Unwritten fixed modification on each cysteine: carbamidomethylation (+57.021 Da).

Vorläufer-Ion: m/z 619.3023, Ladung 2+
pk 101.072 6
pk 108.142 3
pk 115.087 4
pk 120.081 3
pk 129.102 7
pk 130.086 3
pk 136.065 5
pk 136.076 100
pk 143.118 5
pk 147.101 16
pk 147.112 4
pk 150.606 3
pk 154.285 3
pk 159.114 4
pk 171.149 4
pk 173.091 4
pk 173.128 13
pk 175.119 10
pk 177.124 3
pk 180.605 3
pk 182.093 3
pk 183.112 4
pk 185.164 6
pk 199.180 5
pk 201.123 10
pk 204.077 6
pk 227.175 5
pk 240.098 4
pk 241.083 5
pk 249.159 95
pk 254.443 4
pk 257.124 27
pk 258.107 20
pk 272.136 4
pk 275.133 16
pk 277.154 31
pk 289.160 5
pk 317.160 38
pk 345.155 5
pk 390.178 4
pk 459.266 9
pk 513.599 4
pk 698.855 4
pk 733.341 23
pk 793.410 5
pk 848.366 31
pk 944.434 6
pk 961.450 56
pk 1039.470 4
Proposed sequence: YILDNCGINR
P(correct): 99%
Not ruled out: none
Calculated mass: 1236.5921 Da
Precursor mass error: -1.7 ppm
Cleavages seen: 6 of 9
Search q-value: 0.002
Residues whose order the peaks leave open: Y1-I2, N5-C6, G7-I8
Annotated peaks:
m/z 136.08: imm Y
m/z 175.12: y1
m/z 199.18: internal IL-CO
m/z 227.18: internal IL
m/z 249.16: a2
m/z 272.14: y2-NH3
m/z 277.15: b2
m/z 289.16: y2
m/z 459.27: y4
m/z 733.34: y6
m/z 848.37: y7
m/z 944.43: y8-NH3
m/z 961.45: y8

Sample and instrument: Peptides were generated by digestion with trypsin. The instrument in this experiment was Q Exactive HF; ions were fragmented by HCD.